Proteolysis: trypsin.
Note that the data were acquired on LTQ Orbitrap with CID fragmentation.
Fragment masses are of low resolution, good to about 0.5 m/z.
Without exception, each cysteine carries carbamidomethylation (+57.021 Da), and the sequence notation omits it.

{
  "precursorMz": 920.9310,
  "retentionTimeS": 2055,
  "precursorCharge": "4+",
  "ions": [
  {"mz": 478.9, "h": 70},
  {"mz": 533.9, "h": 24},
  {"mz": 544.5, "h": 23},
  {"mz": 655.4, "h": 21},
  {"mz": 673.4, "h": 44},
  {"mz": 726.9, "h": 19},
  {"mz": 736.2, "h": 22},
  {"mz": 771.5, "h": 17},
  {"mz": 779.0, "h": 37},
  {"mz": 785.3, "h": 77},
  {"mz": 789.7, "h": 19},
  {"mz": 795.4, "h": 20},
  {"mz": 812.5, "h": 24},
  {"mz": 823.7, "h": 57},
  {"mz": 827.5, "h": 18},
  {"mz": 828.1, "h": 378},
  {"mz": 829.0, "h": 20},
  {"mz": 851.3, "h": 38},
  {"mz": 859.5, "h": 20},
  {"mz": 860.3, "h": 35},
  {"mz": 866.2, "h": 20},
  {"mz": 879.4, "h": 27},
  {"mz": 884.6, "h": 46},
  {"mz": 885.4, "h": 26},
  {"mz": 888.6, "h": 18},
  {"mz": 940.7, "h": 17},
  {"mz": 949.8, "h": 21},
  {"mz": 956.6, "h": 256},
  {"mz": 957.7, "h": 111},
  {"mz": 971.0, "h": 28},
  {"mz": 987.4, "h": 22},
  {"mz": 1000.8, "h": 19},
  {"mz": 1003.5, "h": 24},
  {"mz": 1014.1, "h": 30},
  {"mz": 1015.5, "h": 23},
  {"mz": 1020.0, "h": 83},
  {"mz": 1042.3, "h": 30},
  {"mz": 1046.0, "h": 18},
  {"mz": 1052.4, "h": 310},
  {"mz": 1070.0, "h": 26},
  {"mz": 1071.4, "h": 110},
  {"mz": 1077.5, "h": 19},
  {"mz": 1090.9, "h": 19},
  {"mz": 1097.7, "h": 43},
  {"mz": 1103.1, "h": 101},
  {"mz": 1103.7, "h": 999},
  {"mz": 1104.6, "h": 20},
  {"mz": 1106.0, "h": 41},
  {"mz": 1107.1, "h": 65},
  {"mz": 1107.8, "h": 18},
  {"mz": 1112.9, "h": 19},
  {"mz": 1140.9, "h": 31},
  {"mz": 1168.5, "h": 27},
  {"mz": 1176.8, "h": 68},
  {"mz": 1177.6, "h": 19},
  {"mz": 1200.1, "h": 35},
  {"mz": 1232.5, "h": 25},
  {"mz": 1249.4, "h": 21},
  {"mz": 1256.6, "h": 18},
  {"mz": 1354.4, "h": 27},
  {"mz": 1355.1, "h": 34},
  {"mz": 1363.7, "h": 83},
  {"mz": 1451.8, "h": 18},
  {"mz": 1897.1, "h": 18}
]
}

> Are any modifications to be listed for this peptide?
Negative.

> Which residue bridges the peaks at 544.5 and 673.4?
The separation is 128.9, consistent with glutamate (E) at residue mass 129.0.

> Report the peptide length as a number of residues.
Number of residues: 31.

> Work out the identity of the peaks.
544.5: y5
673.4: y6 +E
859.5: y7 +W
956.6: y8 +P
478.9: y8^2+
1249.4: y20^2+
987.4: y24^3+
1020.0: y25^3+ +P
1103.7: y28^3+ +PGP
828.1: b14^2+
1070.0: b18^2+
655.4: y6-H2O

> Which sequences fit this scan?
  EDEPGPPPEVHVWWEEPKWQGSQPWEQALGR, near certain, 99%

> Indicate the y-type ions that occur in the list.
y5, y6, y7, y8, y20, y24, y25 and y28.